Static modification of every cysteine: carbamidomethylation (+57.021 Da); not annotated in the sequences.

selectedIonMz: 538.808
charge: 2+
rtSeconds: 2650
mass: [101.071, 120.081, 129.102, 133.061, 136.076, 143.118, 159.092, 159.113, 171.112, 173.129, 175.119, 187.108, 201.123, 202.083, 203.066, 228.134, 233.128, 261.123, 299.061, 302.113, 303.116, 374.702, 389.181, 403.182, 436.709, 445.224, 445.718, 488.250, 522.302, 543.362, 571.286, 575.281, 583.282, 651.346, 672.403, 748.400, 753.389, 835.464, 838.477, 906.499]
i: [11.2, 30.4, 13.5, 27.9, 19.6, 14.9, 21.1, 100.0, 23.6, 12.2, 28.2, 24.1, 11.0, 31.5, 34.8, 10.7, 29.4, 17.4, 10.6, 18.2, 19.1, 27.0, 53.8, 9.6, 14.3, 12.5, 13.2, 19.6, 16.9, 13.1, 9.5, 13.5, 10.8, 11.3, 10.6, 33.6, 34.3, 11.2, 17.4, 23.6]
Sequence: VAAYELLAAR
Confidence: almost certain, 99%
Calculated mass: 1075.6026 Da; Intensity explained: 17%; Bond coverage: 5 of 9; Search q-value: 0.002; Protein match: 4-hydroxy-3-methylbut-2-en-1-yl diphosphate synthase (flavodoxin) (ispG, P9WKG3); Protein positions: 199-208; Cleavage: one end was not made by the enzyme; Order not shown by the fragments: V1-A2, L6-A9
Assigned peaks: 175.119 y_1+, 171.112 b_2+, 906.499 y_8+, 136.076 Y immonium, 143.118 a_2+, 543.362 y_5+, 835.464 y_7+, 672.403 y_6+

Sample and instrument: Species in the dataset: Homo sapiens and Mycobacterium tuberculosis H37Rv. Experimental condition: material: exhaled breath condensate; extract: total protein, trypsin digest. Proteins were cut into peptides with trypsin. Tandem mass spectra were obtained on Q Exactive HF-X.